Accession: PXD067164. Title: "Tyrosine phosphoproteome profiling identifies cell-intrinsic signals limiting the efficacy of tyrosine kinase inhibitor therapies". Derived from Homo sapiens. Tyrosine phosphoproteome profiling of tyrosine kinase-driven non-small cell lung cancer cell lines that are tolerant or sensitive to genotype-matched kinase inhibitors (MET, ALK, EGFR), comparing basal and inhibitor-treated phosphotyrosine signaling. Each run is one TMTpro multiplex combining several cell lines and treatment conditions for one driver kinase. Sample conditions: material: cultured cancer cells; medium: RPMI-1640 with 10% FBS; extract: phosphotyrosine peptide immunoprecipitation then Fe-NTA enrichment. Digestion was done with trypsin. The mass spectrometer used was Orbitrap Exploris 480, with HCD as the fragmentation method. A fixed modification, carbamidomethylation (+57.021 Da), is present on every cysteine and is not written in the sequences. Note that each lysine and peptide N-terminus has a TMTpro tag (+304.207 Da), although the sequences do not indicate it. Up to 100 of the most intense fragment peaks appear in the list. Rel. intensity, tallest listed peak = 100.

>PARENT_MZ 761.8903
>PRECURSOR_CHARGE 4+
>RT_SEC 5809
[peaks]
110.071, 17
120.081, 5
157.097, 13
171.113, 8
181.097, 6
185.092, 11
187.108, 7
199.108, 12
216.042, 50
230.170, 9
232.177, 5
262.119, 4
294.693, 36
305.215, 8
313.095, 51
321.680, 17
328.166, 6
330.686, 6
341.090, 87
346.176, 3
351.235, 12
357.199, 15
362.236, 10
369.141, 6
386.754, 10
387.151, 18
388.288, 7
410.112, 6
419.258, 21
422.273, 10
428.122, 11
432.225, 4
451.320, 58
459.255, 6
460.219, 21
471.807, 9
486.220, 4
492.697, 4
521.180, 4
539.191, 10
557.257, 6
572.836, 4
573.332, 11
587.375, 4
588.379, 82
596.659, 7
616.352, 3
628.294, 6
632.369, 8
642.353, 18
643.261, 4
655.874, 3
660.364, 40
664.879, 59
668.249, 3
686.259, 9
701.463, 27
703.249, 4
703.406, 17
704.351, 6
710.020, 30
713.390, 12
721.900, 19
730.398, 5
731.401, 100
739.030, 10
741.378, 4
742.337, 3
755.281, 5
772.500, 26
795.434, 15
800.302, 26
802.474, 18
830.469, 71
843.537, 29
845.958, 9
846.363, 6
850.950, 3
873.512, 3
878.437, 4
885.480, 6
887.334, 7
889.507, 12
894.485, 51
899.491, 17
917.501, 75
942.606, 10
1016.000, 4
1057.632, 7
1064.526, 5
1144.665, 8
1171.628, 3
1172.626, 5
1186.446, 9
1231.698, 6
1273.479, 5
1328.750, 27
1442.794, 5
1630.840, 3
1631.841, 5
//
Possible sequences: {"GGPGSAVSPY[+79.9663]PTFNPSSDVAALHK": "99%"}
Modifications: phosphorylation on Y10
Elemental formula: C121[13C]14H209N30[15N]4O43P
Calculated mass: 3043.5301 Da
Error: +0.6 ppm
Bonds covered: 22 of 23
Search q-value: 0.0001
Species: Homo sapiens
Order taken from the database: P3-G4
Marked peaks:
mz,ion
731.401,b6
341.090,int. PY[+79.9663]
588.379,y2
917.501,b8
830.469,b7
664.879,y10++
451.320,y1
313.095,int. PY[+79.9663]-CO
894.485,y14++
216.042,imm(Y(ph))
660.364,b5
294.693,y2++
710.020,y16+++
843.537,y5
1328.750,y10
701.463,y3
800.302,int. PY[+79.9663]PTFN
772.500,y4
460.219,int. PTFN
419.258,b2
721.900,y11++
387.151,int. PSSD
642.353,b5-H2O
802.474,a7
110.071,imm(H)
899.491,b8-H2O
703.406,a6
795.434,y12++
157.097,int. SP-CO
889.507,a8
199.108,int. PT
351.235,y3++
713.390,b6-H2O
185.092,int. SP
428.122,int. SPY[+79.9663]
573.332,b4
942.606,y6
362.236,b1
539.191,int. PY[+79.9663]PT
739.030,y17+++
386.754,y4++
422.273,y5++
686.259,int. PY[+79.9663]PTF
845.958,y13++
471.807,y6++
305.215,cleaved tag
1144.665,y8
632.369,a5
171.113,int. AV
187.108,int. VS
1057.632,y7
596.659,y14+++
181.097,int. PT-H2O
328.166,int. PTF-H2O
885.480,y14-H2O++
557.257,int. PSSDVA
1231.698,y9
410.112,int. SPY[+79.9663]-H2O
120.081,imm(F)
1064.526,y16++
1442.794,y11
486.220,int. PSSDV
572.836,y8++
262.119,int. FN
1016.000,y15++
346.176,int. PTF
616.352,y9++
655.874,y10-H2O++